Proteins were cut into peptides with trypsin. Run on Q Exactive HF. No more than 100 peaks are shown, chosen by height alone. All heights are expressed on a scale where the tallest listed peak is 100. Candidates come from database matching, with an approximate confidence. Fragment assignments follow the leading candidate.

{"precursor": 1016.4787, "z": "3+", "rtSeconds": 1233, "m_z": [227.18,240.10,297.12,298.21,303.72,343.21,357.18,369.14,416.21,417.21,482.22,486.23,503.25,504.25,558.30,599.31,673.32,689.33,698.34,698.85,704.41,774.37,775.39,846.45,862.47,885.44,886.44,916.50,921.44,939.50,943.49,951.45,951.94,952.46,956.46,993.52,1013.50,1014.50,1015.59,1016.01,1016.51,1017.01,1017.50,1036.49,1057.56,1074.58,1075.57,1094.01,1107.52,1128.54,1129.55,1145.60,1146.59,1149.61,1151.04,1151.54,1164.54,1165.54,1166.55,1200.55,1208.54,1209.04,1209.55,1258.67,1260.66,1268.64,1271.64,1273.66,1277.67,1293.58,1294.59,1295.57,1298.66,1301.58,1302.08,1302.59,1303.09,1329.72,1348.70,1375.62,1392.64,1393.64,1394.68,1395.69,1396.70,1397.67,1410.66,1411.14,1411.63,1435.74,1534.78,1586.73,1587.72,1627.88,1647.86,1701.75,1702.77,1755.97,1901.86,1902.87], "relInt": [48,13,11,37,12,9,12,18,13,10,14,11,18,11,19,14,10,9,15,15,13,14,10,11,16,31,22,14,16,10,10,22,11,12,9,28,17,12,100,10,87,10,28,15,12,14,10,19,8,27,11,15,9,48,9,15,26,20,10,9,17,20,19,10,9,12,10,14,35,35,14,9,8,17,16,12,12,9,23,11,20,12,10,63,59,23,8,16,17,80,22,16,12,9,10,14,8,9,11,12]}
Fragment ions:
y3 +PAR	343.21
y5 +NT	558.30
y6 +D	673.32
y7 +T	774.37
y8 +F	921.44
y9 +W	1107.52
y10 +G	1164.54
y11 +E	1293.58
y12 +V	1392.64
y14 +GH	1586.73
y15 +D	1701.75
y17 +SI	1901.86
y17++	951.45
y19++ +GI	1036.49
y20++ +N(+0.98)	1094.01
y21++ +D	1151.54
y24++ +FWD	1375.62
y25++ +A	1411.14
b2 +LI	227.18
b3 +A	298.21
b10-H2O	1128.54
y17++ M+1	951.94
b10-H2O M+1	1129.55
y10 M+1	1165.54
y10 M+2	1166.55
y11 M+1	1294.59
y12 M+1	1393.64
y14 M+1	1587.72
y17 M+1	1902.87
Call: LIAFWDDN(+0.98)GISIDGHVEGWFTDNTPAR (likely); else LIAFWDDNGISIDGHVEGWFTDNTPAR selected as M+1 (unlikely)
A deamidated peptide is hard to tell from a heavier isotope of the unmodified one.
Precursor neutral mass: 3046.414 Da